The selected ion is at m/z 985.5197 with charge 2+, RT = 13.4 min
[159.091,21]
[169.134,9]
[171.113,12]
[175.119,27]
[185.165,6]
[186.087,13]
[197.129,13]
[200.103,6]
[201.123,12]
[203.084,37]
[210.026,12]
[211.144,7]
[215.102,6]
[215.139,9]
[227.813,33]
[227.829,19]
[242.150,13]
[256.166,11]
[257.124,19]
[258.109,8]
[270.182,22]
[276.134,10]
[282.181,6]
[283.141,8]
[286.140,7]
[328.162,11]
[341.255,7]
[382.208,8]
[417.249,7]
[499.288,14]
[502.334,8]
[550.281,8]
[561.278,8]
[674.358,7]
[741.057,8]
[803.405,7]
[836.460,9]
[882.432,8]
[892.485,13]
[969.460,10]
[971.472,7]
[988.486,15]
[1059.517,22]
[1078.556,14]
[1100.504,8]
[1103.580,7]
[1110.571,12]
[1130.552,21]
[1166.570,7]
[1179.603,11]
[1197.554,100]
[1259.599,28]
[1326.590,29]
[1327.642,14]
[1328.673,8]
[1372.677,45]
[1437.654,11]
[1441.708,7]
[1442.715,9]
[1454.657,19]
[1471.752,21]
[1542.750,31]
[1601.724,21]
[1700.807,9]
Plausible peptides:
1) VSLQAVLEAANAEISGGNAR	99%
Precursor mass error: +1.0 ppm; Explained intensity: 28%; Cleavages seen: 11 of 19; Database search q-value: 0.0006; Observed mass: 1969.025 Da
Peak identities: 175.119 is y1; 257.124 is int. AAN; 282.181 is b3-H2O; 328.162 is int. AANA; 499.288 is b5; 561.278 is y6; 674.358 is y7; 803.405 is y8; 892.485 is y18++; 971.472 is y10-NH3; 988.486 is y10; 1059.517 is y11; 1130.552 is y12; 1259.599 is y13; 1372.677 is y14; 1471.752 is y15

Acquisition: Sample details: material: bacterial colonies isolated from retail chicken meat; medium: selective agar, microaerobic, 37 °C; extract: whole-cell lysate, in-gel trypsin digest. Proteolysis: trypsin. Acquisition instrument: Orbitrap Exploris 240.